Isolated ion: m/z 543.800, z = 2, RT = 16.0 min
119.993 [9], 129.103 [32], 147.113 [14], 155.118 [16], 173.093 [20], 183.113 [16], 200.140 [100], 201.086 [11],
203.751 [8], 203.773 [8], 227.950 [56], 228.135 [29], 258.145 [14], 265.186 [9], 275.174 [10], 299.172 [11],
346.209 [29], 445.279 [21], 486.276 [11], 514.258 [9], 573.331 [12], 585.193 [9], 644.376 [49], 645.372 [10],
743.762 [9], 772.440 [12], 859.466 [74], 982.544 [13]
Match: NLSQAQVAQK
Confidence in the match: secure
Molecular formula: C45H79N15O16
Calculated monoisotopic mass: 1085.5829 Da
Share of listed intensity explained: 67%
Bond coverage: 8 of 9
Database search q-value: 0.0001
Organism: Mus musculus
Peak identities:
119.993 [9] unknown, 129.103 [32] y1-H2O, 147.113 [14] y1, 155.118 [16] unknown, 173.093 [20] unknown, 183.113 [16] unknown, 200.140 [100] a2, 201.086 [11] unknown,
203.751 [8] unknown, 203.773 [8] unknown, 227.950 [56] unknown, 228.135 [29] b2, 258.145 [14] y2-NH3, 265.186 [9] unknown, 275.174 [10] y2, 299.172 [11] internal AQV,
346.209 [29] y3, 445.279 [21] y4, 486.276 [11] unknown, 514.258 [9] b5, 573.331 [12] y5, 585.193 [9] unknown, 644.376 [49] y6, 645.372 [10] unknown,
743.762 [9] unknown, 772.440 [12] y7, 859.466 [74] y8, 982.544 [13] unknown

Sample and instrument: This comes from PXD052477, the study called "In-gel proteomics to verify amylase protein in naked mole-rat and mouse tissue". Species in the dataset: Mus musculus and Heterocephalus glaber. Recorded for this sample: extract: in-gel tryptic digest. Enzymatic digestion was performed using trypsin. Instrument = Orbitrap Exploris 480; fragmentation = HCD.